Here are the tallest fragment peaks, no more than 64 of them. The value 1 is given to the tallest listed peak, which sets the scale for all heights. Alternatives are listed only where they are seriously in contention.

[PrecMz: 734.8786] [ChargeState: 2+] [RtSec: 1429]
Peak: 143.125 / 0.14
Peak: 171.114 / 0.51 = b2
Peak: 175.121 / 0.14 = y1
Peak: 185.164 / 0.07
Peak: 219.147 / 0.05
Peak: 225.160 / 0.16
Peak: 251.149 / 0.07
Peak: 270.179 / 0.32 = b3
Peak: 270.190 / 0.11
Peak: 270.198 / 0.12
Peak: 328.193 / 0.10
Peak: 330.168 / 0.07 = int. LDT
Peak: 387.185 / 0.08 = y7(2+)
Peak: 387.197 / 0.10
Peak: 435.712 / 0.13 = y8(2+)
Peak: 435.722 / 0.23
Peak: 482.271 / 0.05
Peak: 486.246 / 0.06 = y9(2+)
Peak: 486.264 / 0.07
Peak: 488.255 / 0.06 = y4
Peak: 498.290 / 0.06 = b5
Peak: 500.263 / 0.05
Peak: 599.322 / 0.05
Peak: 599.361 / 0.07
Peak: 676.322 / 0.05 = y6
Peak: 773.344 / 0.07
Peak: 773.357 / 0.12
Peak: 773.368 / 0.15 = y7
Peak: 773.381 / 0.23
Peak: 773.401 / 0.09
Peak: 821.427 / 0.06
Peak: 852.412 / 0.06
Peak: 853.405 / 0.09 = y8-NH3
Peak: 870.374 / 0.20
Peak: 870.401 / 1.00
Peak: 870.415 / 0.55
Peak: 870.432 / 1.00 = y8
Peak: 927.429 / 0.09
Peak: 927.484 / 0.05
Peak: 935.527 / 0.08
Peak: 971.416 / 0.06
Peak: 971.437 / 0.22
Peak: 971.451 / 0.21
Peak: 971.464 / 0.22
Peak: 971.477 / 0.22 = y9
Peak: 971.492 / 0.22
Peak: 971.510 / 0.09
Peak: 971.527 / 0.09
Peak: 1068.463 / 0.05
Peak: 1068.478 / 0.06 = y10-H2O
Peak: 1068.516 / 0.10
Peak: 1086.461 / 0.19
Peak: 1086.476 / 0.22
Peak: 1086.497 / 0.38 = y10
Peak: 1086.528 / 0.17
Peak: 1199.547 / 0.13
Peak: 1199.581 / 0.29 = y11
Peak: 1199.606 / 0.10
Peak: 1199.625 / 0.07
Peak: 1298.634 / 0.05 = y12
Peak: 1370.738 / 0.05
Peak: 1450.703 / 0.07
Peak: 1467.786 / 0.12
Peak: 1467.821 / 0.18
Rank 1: VAVLDTPPGMNAQR
Confidence: 0.99
Chemical formula: C62H105N19O20S | Precursor error: -5.3 ppm | Explained intensity: 36% | Bond coverage: 9 of 13 | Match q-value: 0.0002 | Observed mass: 1467.743 Da | Order taken from the database: V1-A2, G9-M10, N11-Q13

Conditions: The biological source of the sample is Streptomyces globisporus. Experimental condition: material: mycelium; setting: rhizosphere isolate of wild medicinal plants; medium: ISP-4 broth; time: 3 days growth; extract: intracellular proteins, tryptic digest. The protease used was trypsin. What were the spectra measured on? TripleTOF 5600.